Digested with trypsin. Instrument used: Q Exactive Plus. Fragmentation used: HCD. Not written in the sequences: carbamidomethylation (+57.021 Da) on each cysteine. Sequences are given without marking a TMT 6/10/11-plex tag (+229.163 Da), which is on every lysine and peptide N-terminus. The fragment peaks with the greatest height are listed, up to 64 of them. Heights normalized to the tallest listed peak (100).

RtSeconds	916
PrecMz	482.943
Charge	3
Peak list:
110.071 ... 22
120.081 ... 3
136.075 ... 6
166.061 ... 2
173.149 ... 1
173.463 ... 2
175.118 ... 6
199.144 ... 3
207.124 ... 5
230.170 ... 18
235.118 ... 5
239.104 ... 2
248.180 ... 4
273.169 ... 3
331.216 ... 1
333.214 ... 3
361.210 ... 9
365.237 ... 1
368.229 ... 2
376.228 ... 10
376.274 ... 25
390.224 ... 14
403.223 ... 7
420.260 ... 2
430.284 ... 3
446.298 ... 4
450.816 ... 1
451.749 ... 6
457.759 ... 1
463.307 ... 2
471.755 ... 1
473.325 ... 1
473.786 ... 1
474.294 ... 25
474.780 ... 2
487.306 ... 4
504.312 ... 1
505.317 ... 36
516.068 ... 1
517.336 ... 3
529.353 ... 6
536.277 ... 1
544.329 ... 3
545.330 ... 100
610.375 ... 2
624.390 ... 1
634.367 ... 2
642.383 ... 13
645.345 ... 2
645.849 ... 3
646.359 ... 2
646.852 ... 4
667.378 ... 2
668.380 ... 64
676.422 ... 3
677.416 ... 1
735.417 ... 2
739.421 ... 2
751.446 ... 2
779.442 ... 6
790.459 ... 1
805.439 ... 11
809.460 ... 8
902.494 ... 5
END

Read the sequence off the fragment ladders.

For the precursor at m/z 482.943 in charge state 3+, the neutral mass is 1445.807 Da.

y-ion series, C-terminus onward, starting at 19.018 (water plus a proton):
y1 376.274: +357.256 = K(+229.16)
y2 505.317: +129.043 = E
y3 668.380: +163.063 = Y
y4 805.439: +137.059 = H
y5 902.494: +97.055 = P
MH+ exceeds the last y ion by 544.32, corresponding to a gap that this step does not resolve

b ladder, starting at 1.007 for a proton, read from the N-terminus:
b1 361.210: +360.203 = M with the terminal +229.16
b2 474.294: +113.084 = L/I
b3 545.330: +71.036 = A
b4 642.383: +97.053 = P
b5 779.442: +137.059 = H
Remainder from the last b ion to MH+ minus water: 649.36 = a gap that this step does not resolve

The sequence assigned to this spectrum is MIAPHYEK, and its computed mass is 1445.811 Da. The mass differences alone cannot distinguish L from I.

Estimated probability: 99%
Ion assignments: {"immonium H": 110.071, "immonium Y": 136.075, "int PH-CO": 207.124, "intact tag": 230.170, "int PH": 235.118, "a1": 333.214, "b1": 361.210, "y1": 376.274, "b5++": 390.224, "y4++": 403.223, "a2": 446.298, "y5++": 451.749, "b6++": 471.755, "b2": 474.294, "y2-H2O": 487.306, "y2": 505.317, "a3": 517.336, "b7++": 536.277, "b3": 545.330, "b4": 642.383, "y3": 668.380, "a5": 751.446, "b5": 779.442, "y4": 805.439, "y5": 902.494}